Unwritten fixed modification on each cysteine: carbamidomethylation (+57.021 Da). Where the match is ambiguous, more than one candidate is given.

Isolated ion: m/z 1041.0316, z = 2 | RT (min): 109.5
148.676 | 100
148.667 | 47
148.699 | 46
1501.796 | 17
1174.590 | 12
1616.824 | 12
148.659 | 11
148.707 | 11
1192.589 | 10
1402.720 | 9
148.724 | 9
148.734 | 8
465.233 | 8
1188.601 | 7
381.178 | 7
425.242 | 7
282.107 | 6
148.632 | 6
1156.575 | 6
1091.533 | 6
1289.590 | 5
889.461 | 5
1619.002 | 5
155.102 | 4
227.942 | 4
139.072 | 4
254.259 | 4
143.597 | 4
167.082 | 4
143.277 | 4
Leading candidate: IDSIPHLNNSTPLVDPSVY
Posterior probability: 0.90
PTMs: none; Chemical formula: C93H145N23O31; Explained intensity: 20%; Bond coverage: 5 of 18; From protein: Far upstream element-binding protein 3 (FUBP3, Q96I24); Location: 33-51; Neutral mass: 2080.049 Da; Cleavage: one end was not made by the enzyme; Order not fixed by the main ion series: I1-S10, P12-L13, P16-Y19
Ions assigned:
148.676 | 100 = ?
148.667 | 47 = ?
148.699 | 46 = ?
1501.796 | 17 = b14
1174.590 | 12 = b11-18
1616.824 | 12 = b15
148.659 | 11 = ?
148.707 | 11 = ?
1192.589 | 10 = b11
1402.720 | 9 = b13
148.724 | 9 = ?
148.734 | 8 = ?
465.233 | 8 = y4
1188.601 | 7 = ?
381.178 | 7 = ?
425.242 | 7 = ?
282.107 | 6 = ?
148.632 | 6 = ?
1156.575 | 6 = ?
1091.533 | 6 = b10
1289.590 | 5 = ?
889.461 | 5 = y8
1619.002 | 5 = ?
155.102 | 4 = ?
227.942 | 4 = ?
139.072 | 4 = ?
254.259 | 4 = ?
143.597 | 4 = ?
167.082 | 4 = ?
143.277 | 4 = ?

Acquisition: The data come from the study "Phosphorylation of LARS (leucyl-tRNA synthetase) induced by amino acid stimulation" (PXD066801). The analysed material came from Homo sapiens. Conditions of this sample: strain: HEK293T; material: cells; genotype: overexpression of FLAG-tagged LARS; extract: anti-FLAG affinity purification, in-gel digest of LARS band. Protease: trypsin. The spectra were recorded on Orbitrap Eclipse.